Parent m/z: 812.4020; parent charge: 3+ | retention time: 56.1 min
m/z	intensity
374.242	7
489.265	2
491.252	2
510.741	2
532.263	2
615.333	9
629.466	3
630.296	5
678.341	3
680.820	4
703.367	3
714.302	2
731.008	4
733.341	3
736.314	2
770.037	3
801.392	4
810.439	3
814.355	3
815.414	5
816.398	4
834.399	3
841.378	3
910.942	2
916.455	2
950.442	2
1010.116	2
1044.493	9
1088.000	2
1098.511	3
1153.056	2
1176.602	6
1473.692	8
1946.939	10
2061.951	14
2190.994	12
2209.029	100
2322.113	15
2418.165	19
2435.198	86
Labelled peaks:
* 615.333 = y_5
* 816.398 = y_7
* 1044.493 = y_9
* 630.296 = y_11++
* 680.820 = y_12++
* 1473.692 = y_13
* 916.455 = y_16++
* 1946.939 = y_17
* 2061.951 = y_18
* 2209.029 = y_19
* 2322.113 = y_20
* 374.242 = b_3
* 489.265 = b_4
* 733.341 = b_6
* 834.399 = b_7
* 1176.602 = b_10
* 910.942 = b_16++
* 2190.994 = y_19-H2O
* 1153.056 = y_20-NH3++
* 801.392 = b_14-H2O++
* 950.442 = b_17-H2O++
* 2435.198 = precursor
Best match: ILFDDETKITSQNNNSPIEEK
Conf.: near certain
Modifications: none
Formula: C104H167N27O40
Species: Flavobacterium johnsoniae
Neutral mass: 2434.184 Da
Order not shown by the fragments: S11-Q12, N15-S16, P17-K21

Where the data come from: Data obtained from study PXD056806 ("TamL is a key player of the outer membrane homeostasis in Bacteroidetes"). In terms of species, the sample is from Flavobacterium johnsoniae. Sample conditions: medium: CYE medium. Digest: trypsin. The mass spectrometer used for acquisition was timsTOF Pro.